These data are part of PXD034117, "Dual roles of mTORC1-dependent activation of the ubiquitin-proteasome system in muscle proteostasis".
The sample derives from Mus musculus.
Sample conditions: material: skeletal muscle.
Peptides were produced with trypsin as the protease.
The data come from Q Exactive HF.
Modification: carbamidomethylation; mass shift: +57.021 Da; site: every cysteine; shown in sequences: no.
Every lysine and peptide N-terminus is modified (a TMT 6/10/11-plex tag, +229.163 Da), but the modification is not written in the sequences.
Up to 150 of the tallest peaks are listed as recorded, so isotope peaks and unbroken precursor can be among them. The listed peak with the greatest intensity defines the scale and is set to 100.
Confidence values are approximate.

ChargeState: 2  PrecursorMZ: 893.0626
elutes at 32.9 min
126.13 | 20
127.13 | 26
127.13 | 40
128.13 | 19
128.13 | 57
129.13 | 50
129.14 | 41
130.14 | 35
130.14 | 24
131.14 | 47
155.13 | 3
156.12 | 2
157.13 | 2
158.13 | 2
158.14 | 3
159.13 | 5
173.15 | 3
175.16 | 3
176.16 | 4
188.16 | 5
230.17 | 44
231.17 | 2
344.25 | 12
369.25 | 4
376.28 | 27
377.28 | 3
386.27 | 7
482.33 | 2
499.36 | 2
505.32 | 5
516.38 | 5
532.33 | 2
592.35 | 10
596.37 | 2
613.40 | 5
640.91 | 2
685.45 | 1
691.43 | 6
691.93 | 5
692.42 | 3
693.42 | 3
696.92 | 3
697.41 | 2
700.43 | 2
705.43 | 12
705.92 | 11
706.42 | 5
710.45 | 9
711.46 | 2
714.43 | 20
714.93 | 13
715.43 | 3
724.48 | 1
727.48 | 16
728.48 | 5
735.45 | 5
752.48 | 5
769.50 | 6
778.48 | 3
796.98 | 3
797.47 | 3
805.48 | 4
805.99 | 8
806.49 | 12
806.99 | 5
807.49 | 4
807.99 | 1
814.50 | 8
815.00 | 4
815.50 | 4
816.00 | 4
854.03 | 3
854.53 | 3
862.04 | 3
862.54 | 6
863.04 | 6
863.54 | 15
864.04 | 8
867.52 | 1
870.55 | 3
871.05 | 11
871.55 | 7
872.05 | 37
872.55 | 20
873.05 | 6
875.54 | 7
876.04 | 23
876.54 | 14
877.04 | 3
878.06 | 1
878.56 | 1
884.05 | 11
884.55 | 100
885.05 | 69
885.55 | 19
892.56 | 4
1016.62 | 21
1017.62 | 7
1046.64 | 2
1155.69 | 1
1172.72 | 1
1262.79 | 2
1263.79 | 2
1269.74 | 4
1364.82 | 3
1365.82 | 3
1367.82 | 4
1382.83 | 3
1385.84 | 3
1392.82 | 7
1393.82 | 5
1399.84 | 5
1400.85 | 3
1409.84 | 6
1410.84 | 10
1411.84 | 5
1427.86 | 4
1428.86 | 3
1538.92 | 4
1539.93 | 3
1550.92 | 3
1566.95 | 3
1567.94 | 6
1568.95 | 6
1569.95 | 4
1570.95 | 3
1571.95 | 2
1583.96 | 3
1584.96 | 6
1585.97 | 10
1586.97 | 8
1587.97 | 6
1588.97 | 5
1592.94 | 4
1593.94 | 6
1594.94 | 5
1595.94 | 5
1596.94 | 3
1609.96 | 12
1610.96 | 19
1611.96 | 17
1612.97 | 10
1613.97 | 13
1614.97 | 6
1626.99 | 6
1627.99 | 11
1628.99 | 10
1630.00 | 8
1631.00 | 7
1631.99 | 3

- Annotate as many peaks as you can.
  126.13 (reporter ion), 127.13 (reporter ion), 127.13 (reporter ion), 128.13 (reporter ion), 128.13 (reporter ion), 129.13 (reporter ion), 129.14 (reporter ion), 130.14 (reporter ion), 130.14 (reporter ion), 131.14 (reporter ion), 230.17 (cleaved tag), 231.17 (cleaved tag iso1), 376.28 (y1), 377.28 (y1 iso1), 386.27 (b1), 482.33 (b2-NH3), 499.36 (b2), 505.32 (y2), 532.33 (b7-NH3 2+), 592.35 (y3), 596.37 (b3-NH3), 613.40 (b3), 640.91 (b9 2+), 691.43 (y10-H2O 2+), 691.93 (y10-H2O 2+ iso1), 696.92 (b10-NH3 2+), 697.41 (b10-NH3 2+ iso1), 700.43 (y10 2+), 705.43 (y4), 752.48 (b4-NH3), 769.50 (b4), 806.49 (y5), 807.49 (y5 iso1), 884.05 (precursor-H2O 2+), 884.55 (precursor-NH3 2+), 885.05 (precursor-NH3 2+ iso1), 885.55 (precursor-NH3 2+ iso2), 1016.62 (y7), 1017.62 (y7 iso1), 1155.69 (y8-NH3), 1172.72 (y8), 1262.79 (b9-H2O), 1263.79 (b9-H2O iso1), 1269.74 (y9-NH3), 1382.83 (y10-NH3), 1392.82 (b10-NH3), 1393.82 (b10-NH3 iso1), 1399.84 (y10), 1400.85 (y10 iso1), 1409.84 (b10), 1410.84 (b10 iso1), 1411.84 (b10 iso2)

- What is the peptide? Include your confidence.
  #1 RLNRPLTLSEK (prob. 99%)

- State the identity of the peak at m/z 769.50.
  m/z 769.50 is b4: the first 4 residues (RLNR), charge 1+.